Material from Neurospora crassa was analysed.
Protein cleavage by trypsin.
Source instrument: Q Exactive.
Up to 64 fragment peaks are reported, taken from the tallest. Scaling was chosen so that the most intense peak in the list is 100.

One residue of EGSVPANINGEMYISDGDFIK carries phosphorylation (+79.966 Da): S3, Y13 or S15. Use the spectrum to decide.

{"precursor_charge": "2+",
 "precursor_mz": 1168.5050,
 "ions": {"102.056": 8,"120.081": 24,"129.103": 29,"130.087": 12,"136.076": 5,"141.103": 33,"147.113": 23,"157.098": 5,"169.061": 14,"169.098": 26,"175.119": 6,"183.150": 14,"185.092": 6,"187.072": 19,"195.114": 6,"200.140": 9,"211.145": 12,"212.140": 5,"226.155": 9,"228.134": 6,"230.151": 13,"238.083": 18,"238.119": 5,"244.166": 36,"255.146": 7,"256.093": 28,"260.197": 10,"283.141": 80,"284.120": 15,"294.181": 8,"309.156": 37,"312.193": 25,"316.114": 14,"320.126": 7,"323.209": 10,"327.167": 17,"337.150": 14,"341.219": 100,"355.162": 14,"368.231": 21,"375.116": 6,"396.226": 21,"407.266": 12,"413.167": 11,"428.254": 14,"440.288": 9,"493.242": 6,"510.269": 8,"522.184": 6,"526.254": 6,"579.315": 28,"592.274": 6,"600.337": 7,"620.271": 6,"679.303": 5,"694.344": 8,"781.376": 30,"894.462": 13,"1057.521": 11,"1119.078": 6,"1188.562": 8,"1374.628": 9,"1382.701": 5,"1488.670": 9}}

There is a fit between y9 at 1057.521, y12 at 1374.628 and y13 at 1488.670 and S3, and none between y9 at 1057.521, y12 at 1374.628 and y13 at 1488.670 and Y13. For y7 at 781.376, y8 at 894.462 and y9 at 1057.521, S3 gives a match and placement on S15 gives none. The modification lies on S3, hence EGS[Phospho]VPANINGEMYISDGDFIK.

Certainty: 90%
Fragment ions: a1 102.056, Imm-F 120.081, y1-H2O 129.103, y1-NH3 130.087, Imm-Y 136.076, y1 147.113, b2-H2O 169.061, b2 187.072, b3-H3PO4 256.093, y2 260.197, int(PAN) 283.141, int(GDF) 320.126, b4-H3PO4 355.162, int(SDGD) 375.116, int(PANI) 396.226, y3 407.266, int(PANIN) 510.269, y5 579.315, y12-NH3(2+) 679.303, y6 694.344, y7 781.376, y8 894.462, y9 1057.521, y10 1188.562, y12 1374.628, y13 1488.670